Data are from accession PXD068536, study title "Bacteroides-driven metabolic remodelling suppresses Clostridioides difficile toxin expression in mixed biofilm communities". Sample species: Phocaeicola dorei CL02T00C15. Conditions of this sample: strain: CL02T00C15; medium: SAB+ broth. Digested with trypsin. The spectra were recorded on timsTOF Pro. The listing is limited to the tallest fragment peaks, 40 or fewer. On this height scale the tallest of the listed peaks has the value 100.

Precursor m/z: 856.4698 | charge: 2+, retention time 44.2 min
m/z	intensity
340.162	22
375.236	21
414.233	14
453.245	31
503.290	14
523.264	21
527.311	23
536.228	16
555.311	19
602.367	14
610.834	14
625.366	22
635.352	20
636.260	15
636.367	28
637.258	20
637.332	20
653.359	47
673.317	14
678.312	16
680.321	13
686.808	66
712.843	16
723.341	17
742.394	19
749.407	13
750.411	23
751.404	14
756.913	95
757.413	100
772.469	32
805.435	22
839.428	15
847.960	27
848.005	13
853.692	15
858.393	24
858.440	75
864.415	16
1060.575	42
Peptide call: VLNDLQEQGLVQLSR (0.90)
Mods: none
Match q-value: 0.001
Neutral mass: 1710.925 Da
Residues the ladder does not order: V1-L5, Q6-Q8, G9-L10, L13-R15
Peaks accounted for: 375.236 (y3+) | 503.290 (y4+) | 555.311 (b5+) | 602.367 (y5+) | 772.469 (y7+) | 847.960 (precursor-NH3++)